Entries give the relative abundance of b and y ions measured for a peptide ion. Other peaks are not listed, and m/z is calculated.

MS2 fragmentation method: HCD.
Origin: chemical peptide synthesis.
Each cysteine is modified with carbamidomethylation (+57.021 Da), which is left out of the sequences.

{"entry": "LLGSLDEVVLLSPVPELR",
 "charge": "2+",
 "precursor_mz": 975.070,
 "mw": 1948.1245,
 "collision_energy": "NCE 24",
 "ions": [[175.119, 0.03, "y1"], [227.175, 0.04, "b2"], [284.197, 0.02, "b3"], [288.203, 0.04, "y2"], [371.229, 0.05, "b4"], [417.246, 0.01, "y3"], [484.313, 0.03, "b5"], [514.298, 0.26, "y4"], [599.340, 0.05, "b6"], [613.367, 0.01, "y5"], [710.420, 0.47, "y6"], [728.383, 0.06, "b7"], [797.452, 1.00, "y7"], [827.451, 0.14, "b8"], [861.985, 0.01, "y16^2+"], [910.536, 0.42, "y8"], [918.527, 0.01, "y17^2+"], [926.519, 0.24, "b9"], [1023.620, 0.38, "y9"], [1039.603, 0.21, "b10"], [1122.688, 0.34, "y10"], [1152.688, 0.15, "b11"], [1221.757, 0.10, "y11"], [1239.719, 0.06, "b12"], [1336.772, 0.01, "b13"], [1350.799, 0.05, "y12"], [1435.841, 0.02, "b14"], [1465.826, 0.09, "y13"], [1578.910, 0.03, "y14"], [1665.942, 0.01, "y15"], [1722.964, 0.02, "y16"]]}

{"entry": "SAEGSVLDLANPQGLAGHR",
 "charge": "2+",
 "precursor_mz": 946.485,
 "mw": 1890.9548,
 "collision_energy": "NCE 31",
 "ions": [[159.076, 0.09, "b2"], [175.119, 0.13, "y1"], [288.119, 0.05, "b3"], [312.178, 0.06, "y2"], [345.140, 0.07, "b4"], [369.199, 0.14, "y3"], [432.173, 0.08, "b5"], [440.236, 0.16, "y4"], [531.241, 0.08, "b6"], [553.320, 0.05, "y5"], [567.312, 0.02, "y11^2+"], [610.342, 0.16, "y6"], [644.325, 0.03, "b7"], [730.902, 0.01, "y14^2+"], [738.401, 0.04, "y7"], [759.352, 0.08, "b8"], [774.418, 0.02, "y15^2+"], [802.929, 0.02, "y16^2+"], [835.453, 1.00, "y8"], [867.450, 0.02, "y17^2+"], [872.436, 0.04, "b9"], [943.473, 0.03, "b10"], [949.496, 0.58, "y9"], [1020.533, 0.56, "y10"], [1057.516, 0.02, "b11"], [1133.617, 0.35, "y11"], [1248.644, 0.48, "y12"], [1361.728, 0.46, "y13"], [1460.797, 0.10, "y14"], [1547.829, 0.03, "y15"], [1604.850, 0.03, "y16"]]}

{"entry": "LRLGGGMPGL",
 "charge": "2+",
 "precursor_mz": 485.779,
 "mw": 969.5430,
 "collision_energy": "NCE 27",
 "ions": [[132.102, 0.04, "y1"], [189.123, 0.01, "y2"], [270.192, 0.01, "b2"], [286.176, 0.79, "y3"], [343.194, 0.01, "b7^2+"], [383.277, 0.01, "b3"], [391.721, 0.02, "b8^2+"], [417.217, 0.01, "y4"], [420.231, 0.01, "b9^2+"], [497.319, 0.01, "b5"], [554.341, 0.04, "b6"], [685.381, 1.00, "b7"], [701.365, 0.01, "y8"], [839.456, 0.11, "b9"], [857.466, 0.01, "y9"]]}

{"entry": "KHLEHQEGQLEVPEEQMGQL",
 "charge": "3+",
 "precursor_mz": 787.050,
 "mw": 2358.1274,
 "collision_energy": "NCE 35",
 "ions": [[132.102, 0.16, "y1"], [260.160, 0.11, "y2"], [266.161, 0.09, "b2"], [317.182, 0.08, "y3"], [379.245, 0.06, "b3"], [451.728, 0.04, "b7^2+"], [480.238, 0.11, "b8^2+"], [544.268, 0.53, "b9^2+"], [600.810, 0.40, "b10^2+"], [645.347, 0.14, "b5"], [665.331, 1.00, "b11^2+"], [714.865, 0.70, "b12^2+"], [773.405, 0.12, "b6"], [827.913, 0.09, "b14^2+"], [902.448, 0.10, "b7"], [931.419, 0.07, "y8"], [956.463, 0.09, "b16^2+"], [959.469, 0.13, "b8"], [1087.528, 0.08, "b9"], [1200.612, 0.05, "b10"], [1329.655, 0.16, "b11"], [1428.723, 0.22, "b12"]]}